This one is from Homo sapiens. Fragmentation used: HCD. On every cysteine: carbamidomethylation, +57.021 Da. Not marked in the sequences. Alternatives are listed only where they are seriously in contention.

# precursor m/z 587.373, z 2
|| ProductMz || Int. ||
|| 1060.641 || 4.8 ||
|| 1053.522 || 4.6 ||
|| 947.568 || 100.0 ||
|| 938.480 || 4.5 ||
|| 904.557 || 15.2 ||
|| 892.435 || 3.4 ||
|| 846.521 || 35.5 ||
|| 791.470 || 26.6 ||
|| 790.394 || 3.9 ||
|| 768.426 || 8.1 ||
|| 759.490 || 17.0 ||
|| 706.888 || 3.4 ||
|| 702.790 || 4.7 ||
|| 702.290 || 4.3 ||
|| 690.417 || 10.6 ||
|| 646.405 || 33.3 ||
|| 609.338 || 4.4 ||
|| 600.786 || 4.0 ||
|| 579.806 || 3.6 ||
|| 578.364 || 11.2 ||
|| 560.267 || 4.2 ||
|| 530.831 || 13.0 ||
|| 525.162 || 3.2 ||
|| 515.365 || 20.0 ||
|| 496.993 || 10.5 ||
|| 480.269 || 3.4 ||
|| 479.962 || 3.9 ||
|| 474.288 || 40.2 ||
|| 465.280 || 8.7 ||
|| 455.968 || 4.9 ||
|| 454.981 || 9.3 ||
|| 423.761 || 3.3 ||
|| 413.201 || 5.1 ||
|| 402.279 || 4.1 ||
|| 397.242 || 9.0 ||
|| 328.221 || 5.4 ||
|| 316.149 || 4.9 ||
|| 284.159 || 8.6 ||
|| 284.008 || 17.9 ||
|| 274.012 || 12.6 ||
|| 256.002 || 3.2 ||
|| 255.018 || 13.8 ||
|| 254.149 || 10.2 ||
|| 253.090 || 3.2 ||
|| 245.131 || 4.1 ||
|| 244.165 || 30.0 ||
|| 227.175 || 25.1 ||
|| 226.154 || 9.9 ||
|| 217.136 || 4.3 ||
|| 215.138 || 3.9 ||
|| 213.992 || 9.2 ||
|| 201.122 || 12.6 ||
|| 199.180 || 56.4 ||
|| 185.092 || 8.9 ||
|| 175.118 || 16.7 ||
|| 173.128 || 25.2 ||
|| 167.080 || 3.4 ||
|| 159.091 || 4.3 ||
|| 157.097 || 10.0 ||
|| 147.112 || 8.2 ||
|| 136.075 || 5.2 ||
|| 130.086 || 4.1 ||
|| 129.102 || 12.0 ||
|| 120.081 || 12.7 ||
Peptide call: LLTSLMLVKR - firm, 99%
Chemical formula: C53H100N14O13S
Calculated mass: 1172.7315 Da
Protein: Radial spoke head protein 9 homolog (RSPH9, Q9H1X1)
Protein positions: 28-37
Taxon: Homo sapiens
Observed mass: 1172.731 Da
Order not shown by the fragments: V8-K9
Fragment assignments:
* 173.13 = internal SL-CO
* 175.12 = y1
* 199.18 = a2
* 201.12 = internal SL
* 215.14 = internal LT
* 217.14 = internal LM-CO
* 227.18 = b2
* 245.13 = internal LM
* 328.22 = b3
* 397.24 = b4-H2O
* 402.28 = y3
* 423.76 = y7++
* 465.28 = y8-H2O++
* 474.29 = y8++
* 515.37 = y4
* 530.83 = y9++
* 578.36 = p-H2O++
* 646.41 = y5
* 759.49 = y6
* 846.52 = y7
* 947.57 = y8
* 1060.64 = y9